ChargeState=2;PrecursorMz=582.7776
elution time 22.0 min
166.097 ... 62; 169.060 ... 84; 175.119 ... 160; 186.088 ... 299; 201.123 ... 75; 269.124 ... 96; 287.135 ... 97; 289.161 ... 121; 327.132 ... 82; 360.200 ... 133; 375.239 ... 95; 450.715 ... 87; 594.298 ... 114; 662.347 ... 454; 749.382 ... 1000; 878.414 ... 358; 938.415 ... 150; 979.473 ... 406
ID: ANTESGTESIR (99%)
Modifications: none
Formula: C45H77N15O21
Calculated monoisotopic mass: 1163.5418 Da
Error: -1.0 ppm
Share of listed intensity explained: 81%
Cleavages seen: 6 of 10
Observed mass: 1163.541 Da
Order not shown by the fragments: A1-N2, G6-E8, S9-I10
Fragment matches: 169.060 = b2-NH3 | 175.119 = y1 | 186.088 = b2 | 201.123 = SI internal | 269.124 = b3-H2O | 287.135 = b3 | 375.239 = y3 | 662.347 = y6 | 749.382 = y7 | 878.414 = y8 | 979.473 = y9

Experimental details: For digestion, trypsin was used. For these measurements the instrument was Q Exactive.